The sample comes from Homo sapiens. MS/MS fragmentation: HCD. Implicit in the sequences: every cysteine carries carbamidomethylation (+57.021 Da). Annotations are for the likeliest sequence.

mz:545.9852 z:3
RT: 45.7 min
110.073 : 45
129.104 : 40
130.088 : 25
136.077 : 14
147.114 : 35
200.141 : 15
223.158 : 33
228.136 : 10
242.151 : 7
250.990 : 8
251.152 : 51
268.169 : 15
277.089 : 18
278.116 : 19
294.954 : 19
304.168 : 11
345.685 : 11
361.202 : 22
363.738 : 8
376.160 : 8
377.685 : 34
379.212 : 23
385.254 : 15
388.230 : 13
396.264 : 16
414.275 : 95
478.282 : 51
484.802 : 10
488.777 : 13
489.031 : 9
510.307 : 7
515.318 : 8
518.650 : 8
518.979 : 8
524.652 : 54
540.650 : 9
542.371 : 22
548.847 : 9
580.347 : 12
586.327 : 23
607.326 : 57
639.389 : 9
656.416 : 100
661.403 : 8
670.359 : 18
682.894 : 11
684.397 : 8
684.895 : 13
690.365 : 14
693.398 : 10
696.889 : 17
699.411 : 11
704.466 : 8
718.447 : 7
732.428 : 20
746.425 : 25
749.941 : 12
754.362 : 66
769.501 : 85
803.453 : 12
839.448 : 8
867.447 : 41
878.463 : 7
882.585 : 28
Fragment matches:
  147.114 y1 +K
  414.275 y4 +PGL
  542.371 y5 +K
  656.416 y6 +N
  769.501 y7 +L
  385.254 y7++
  882.585 y8 +I
  515.318 y9++ +M(ox)
  693.398 y12++ +QVE
  749.941 y13++ +L
  251.152 b2 +HL
  379.212 b3 +Q
  478.282 b4 +V
  607.326 b5 +E
  304.168 b5++
  754.362 b6 +M(ox)
  377.685 b6++
  867.447 b7 +I
  129.104 y1-H2O
  130.088 y1-NH3
  396.264 y4-H2O
  639.389 y6-NH3
  661.403 y12-CH4SO++
  684.397 y12-H2O++
  684.895 y12-NH3++
  361.202 b3-H2O
  690.365 b6-CH4SO
  803.453 b7-CH4SO
  223.158 a2
  839.448 a7
  524.652 precursor-CH4SO+++
  200.141 internal-QV-CO
  228.136 internal-QV
  242.151 internal-LQ
  268.169 internal-PGL
  277.089 internal-EM(ox)
  376.160 internal-VEM(ox)
  110.073 immonium H
Suggested sequence: HLQVEM(ox)ILNKPGLK, very strong
PTMs: oxidation on M6; Precursor error: +9.8 ppm; Cleavages seen: 11 of 13; Protein match: Aldo-keto reductase family 1 member B1 (AKR1B1, P15121); Measured neutral mass: 1634.934 Da; Order not shown by the fragments: P11-L13